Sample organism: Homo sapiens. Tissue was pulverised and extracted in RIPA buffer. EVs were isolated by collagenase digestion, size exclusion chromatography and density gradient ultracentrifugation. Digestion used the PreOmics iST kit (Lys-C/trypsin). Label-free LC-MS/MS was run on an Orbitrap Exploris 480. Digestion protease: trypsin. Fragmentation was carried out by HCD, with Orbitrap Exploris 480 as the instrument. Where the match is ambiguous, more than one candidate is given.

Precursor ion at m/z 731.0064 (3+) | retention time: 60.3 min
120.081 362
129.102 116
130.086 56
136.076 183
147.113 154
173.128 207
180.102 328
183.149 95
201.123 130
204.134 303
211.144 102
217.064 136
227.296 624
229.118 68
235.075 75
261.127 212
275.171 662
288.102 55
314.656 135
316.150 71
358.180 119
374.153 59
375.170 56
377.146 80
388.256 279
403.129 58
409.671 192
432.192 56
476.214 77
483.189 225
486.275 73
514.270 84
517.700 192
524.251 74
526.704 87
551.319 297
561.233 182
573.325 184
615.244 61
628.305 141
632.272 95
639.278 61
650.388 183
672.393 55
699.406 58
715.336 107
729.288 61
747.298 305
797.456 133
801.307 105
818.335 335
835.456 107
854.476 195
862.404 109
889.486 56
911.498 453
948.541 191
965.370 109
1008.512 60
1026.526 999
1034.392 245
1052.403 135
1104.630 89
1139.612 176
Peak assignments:
y10: 1026.526
y3: 275.171
y9: 911.498
F immonium: 120.081
b8: 818.335
b7: 747.298
y2: 204.134
y5: 551.319
y4: 388.256
b10-H2O: 1034.392
b2: 261.127
int SL-CO: 173.128
y8: 854.476
y6: 650.388
Y immonium: 136.076
b5: 561.233
y11: 1139.612
y1: 147.113
int M(ox)S-H2O: 217.064
b10: 1052.403
y7: 797.456
int SL: 201.123
y1-H2O: 129.102
b9: 965.370
b8-NH3: 801.307
b6: 632.272
int DGGF: 377.146
int M(ox)S: 235.075
int SLD: 316.150
int LD: 229.118
b7-H2O: 729.288
b6-NH3: 615.244
y10-H2O: 1008.512
y1-NH3: 130.086
b4: 432.192
b3: 375.170
Best match: IM(ox)NGEADAM(ox)SLDGGFVYIAGK
Estimated probability: 0.99
Also possible: none
Molecular formula: C94H147N23O33S2; Mass error: +0.0 ppm; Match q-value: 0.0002; From protein: Serotransferrin (TF, P02787)